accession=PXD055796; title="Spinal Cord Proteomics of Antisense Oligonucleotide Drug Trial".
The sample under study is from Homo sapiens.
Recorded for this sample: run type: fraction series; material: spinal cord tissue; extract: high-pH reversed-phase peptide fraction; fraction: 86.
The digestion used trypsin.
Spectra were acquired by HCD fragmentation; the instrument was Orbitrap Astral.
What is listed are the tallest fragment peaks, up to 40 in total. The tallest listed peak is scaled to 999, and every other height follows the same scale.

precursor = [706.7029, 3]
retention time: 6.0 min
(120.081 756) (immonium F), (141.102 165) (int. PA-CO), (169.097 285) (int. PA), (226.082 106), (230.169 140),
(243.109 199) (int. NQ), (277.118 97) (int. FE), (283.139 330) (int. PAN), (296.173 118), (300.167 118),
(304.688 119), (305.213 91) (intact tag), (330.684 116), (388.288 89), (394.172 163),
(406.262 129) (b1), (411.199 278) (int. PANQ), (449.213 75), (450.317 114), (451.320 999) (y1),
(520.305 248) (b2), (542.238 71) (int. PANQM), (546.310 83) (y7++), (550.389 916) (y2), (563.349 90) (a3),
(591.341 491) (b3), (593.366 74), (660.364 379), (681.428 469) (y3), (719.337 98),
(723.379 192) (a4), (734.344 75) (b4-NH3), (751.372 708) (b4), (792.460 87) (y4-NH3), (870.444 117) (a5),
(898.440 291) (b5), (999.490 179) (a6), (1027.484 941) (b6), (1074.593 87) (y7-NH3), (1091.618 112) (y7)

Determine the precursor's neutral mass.
The calculation (m/z − 1.00728) × 3 returns 2117.087 Da.

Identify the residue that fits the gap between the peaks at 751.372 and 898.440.
Observed difference: 147.068. Matching residue: phenylalanine (F). Residue mass: 147.068.

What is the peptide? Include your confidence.
[TMTpro]-TNAC[Carbamidomethyl]FEPANQMVK[TMTpro] 0.99

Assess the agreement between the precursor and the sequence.
Using the theoretical m/z of 706.7038, one obtains an error of -1.2 ppm.

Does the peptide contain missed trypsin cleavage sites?
None present.

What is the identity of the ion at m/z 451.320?
The annotation at m/z 451.320 is y1, which stands for the last residue (K), charge 1+.

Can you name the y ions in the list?
y1, y2, y3 and y7.